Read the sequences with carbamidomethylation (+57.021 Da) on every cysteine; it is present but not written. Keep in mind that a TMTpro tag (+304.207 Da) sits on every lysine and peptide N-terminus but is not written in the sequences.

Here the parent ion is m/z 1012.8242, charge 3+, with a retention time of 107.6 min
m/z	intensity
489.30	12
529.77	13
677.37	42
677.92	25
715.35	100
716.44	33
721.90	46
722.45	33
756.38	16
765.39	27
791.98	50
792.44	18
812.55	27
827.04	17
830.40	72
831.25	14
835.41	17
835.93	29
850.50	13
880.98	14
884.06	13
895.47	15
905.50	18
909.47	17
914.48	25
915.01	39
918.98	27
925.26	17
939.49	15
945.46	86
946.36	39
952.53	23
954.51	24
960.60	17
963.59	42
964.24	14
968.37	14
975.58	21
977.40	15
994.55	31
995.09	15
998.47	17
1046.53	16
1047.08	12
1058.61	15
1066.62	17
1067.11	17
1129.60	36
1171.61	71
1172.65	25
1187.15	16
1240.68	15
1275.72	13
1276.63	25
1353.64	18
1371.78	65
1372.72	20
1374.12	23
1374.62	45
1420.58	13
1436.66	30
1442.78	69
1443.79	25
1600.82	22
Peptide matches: {"SQIFDYISLASACFIADDPEQADR": "secure, 99%"}
Formula: C127[13C]7H203N31[15N]2O45S
Monoisotopic mass: 3035.4507 Da
Error: +0.0 ppm
Bond coverage: 13 of 23
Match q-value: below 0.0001
Measured neutral mass: 3035.451 Da
Assigned peaks:
  489.30 y4
  715.35 y6
  830.40 y7
  945.46 y8
  1129.60 y10
  1276.63 y11
  1436.66 y12
  895.47 b5
  1058.61 b6
  1171.61 b7
  1371.78 b9
  1442.78 b10
  721.90 b10(2+)
  1600.82 b12
  954.51 b14(2+)
  1046.53 b16(2+)
  1374.62 b22(2+)
  998.47 y9-H2O
  1240.68 b8-H2O
  791.98 b12-H2O(2+)
  880.98 b13(2+) or y16-H2O(2+)
  716.44 y6 isotope
  831.25 y7 isotope
  946.36 y8 isotope
  1172.65 b7 isotope
  1372.72 b9 isotope
  1443.79 b10 isotope

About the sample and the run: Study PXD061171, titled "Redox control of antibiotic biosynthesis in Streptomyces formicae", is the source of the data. Taxon: Streptomyces formicae. Protease used: trypsin. The mass spectrometer used was Orbitrap Eclipse, with CID as the fragmentation method. Expect fragment mass errors of up to 0.5 m/z.